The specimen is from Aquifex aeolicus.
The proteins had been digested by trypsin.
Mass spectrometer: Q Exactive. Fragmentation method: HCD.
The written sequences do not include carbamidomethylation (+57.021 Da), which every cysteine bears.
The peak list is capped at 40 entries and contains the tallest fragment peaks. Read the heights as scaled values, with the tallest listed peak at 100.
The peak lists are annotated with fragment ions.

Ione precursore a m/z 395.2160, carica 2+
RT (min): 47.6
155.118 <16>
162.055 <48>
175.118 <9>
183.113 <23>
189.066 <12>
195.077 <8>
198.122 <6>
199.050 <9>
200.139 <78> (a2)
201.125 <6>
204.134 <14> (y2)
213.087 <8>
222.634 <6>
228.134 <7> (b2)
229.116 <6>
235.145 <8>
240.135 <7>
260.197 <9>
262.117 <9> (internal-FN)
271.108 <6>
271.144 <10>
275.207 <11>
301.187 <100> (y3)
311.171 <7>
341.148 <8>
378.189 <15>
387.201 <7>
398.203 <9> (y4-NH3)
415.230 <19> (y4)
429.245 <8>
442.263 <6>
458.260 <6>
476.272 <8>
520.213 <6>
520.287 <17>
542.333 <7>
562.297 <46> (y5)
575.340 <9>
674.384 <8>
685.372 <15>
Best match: NLFNPGK, very high
Modifications: none
Elemental formula: C36H56N10O10
Theoretical neutral mass: 788.4181 Da
Precursor error: -0.8 ppm
Bonds covered: 4 of 6
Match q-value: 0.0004
Order not shown by the fragments: N1-L2, G6-K7